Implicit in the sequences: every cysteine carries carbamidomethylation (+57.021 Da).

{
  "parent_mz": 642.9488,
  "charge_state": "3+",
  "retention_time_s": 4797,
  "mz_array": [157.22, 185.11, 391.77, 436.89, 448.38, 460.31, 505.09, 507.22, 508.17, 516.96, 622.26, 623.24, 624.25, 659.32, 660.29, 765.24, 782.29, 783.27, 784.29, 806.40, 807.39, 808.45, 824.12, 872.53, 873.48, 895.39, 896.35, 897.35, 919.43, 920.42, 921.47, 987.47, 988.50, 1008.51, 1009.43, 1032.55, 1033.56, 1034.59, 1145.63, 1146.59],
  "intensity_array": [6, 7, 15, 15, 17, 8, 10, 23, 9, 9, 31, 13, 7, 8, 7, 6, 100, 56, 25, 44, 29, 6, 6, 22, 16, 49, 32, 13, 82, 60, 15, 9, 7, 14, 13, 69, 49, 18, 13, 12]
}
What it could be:
#1 KGDNDEFLLLCDGCDR (90%)
PTMs: only the fixed ones
Calculated monoisotopic mass: 1925.8248 Da
Bond coverage: 7 of 15
Protein: Bromodomain adjacent to zinc finger domain protein 2A (BAZ2A, Q9UIF9)
Position in protein: 1684-1699
Precursor neutral mass: 1925.825 Da
Order not fixed by the main ion series: K1-E6, G13-R16
Peak identities:
- 157.22: y1-H2O+
- 391.77: y6++
- 448.38: y7++
- 460.31: b8++
- 505.09: y8++
- 507.22: y4+
- 508.17: y4+ 13C
- 516.96: b9++
- 622.26: y5+
- 623.24: y5+ 13C
- 659.32: b6+
- 765.24: y6-NH3+
- 782.29: y6+
- 783.27: y6+ 13C
- 806.40: b7+
- 807.39: b7+ 13C
- 895.39: y7+
- 896.35: y7+ 13C
- 919.43: b8+
- 920.42: b8+ 13C
- 1008.51: y8+
- 1032.55: b9+
- 1033.56: b9+ 13C
- 1145.63: b10+
- 1146.59: b10+ 13C

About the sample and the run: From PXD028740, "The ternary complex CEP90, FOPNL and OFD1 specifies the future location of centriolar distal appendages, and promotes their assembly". organism=Homo sapiens. Experimental condition: strain: HEK293 Flp-In T-REx; material: centrosome-nucleus complexes; extract: streptavidin pull-down (BioID). Peptides were generated by digestion with trypsin. Acquisition: CID on Orbitrap Fusion. Fragment tolerance: 0.5 m/z.